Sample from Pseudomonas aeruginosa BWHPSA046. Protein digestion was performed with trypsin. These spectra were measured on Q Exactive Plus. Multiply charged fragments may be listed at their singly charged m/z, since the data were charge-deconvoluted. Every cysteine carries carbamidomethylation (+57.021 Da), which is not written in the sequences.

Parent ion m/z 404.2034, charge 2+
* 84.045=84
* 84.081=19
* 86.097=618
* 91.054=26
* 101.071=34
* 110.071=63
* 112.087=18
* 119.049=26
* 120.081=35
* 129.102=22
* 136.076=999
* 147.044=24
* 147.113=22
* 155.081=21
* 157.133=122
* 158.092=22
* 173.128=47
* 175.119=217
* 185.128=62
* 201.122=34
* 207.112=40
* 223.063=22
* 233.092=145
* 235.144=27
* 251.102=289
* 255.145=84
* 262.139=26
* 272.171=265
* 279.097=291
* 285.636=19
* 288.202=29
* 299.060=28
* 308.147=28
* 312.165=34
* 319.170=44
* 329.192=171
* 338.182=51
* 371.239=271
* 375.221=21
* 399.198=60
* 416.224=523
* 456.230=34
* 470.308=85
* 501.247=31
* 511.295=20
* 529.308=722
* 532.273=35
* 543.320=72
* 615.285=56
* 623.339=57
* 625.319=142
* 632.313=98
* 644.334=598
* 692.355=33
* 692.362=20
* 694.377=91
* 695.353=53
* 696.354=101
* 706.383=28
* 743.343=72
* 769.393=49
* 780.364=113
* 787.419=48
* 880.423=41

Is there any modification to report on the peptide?
No.

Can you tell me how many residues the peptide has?
Length: 7 residues.

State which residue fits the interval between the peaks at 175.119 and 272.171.
A residue mass of 97.053, that of proline (P), matches the observed gap of 97.052.

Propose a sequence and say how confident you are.
YDLSGPR
Probability correct: 99%
Could also be: -

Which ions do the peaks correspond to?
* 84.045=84 [?]
* 84.081=19 [?]
* 86.097=618 [imm(L/I)]
* 91.054=26 [?]
* 101.071=34 [?]
* 110.071=63 [?]
* 112.087=18 [imm(R-NH3)]
* 119.049=26 [?]
* 120.081=35 [?]
* 129.102=22 [?]
* 136.076=999 [imm(Y)]
* 147.044=24 [?]
* 147.113=22 [?]
* 155.081=21 [GP internal]
* 157.133=122 [?]
* 158.092=22 [y1-NH3]
* 173.128=47 [LS-CO internal]
* 175.119=217 [y1]
* 185.128=62 [?]
* 201.122=34 [LS internal]
* 207.112=40 [?]
* 223.063=22 [?]
* 233.092=145 [?]
* 235.144=27 [?]
* 251.102=289 [a2]
* 255.145=84 [y2-NH3]
* 262.139=26 [?]
* 272.171=265 [y2]
* 279.097=291 [b2]
* 285.636=19 [?]
* 288.202=29 [?]
* 299.060=28 [?]
* 308.147=28 [?]
* 312.165=34 [y3-NH3]
* 319.170=44 [?]
* 329.192=171 [y3]
* 338.182=51 [?]
* 371.239=271 [?]
* 375.221=21 [?]
* 399.198=60 [y4-NH3]
* 416.224=523 [y4]
* 456.230=34 [?]
* 470.308=85 [?]
* 501.247=31 [?]
* 511.295=20 [y5-H2O]
* 529.308=722 [y5]
* 532.273=35 [?]
* 543.320=72 [?]
* 615.285=56 [?]
* 623.339=57 [?]
* 625.319=142 [?]
* 632.313=98 [?]
* 644.334=598 [y6]
* 692.355=33 [?]
* 692.362=20 [?]
* 694.377=91 [?]
* 695.353=53 [?]
* 696.354=101 [?]
* 706.383=28 [?]
* 743.343=72 [?]
* 769.393=49 [?]
* 780.364=113 [?]
* 787.419=48 [?]
* 880.423=41 [?]

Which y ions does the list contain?
y1, y2, y3, y4, y5 and y6.

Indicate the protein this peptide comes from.
Oxygen-independent coproporphyrinogen III oxidase (hemN, P77915), residues 15 to 21.

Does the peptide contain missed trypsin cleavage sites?
No.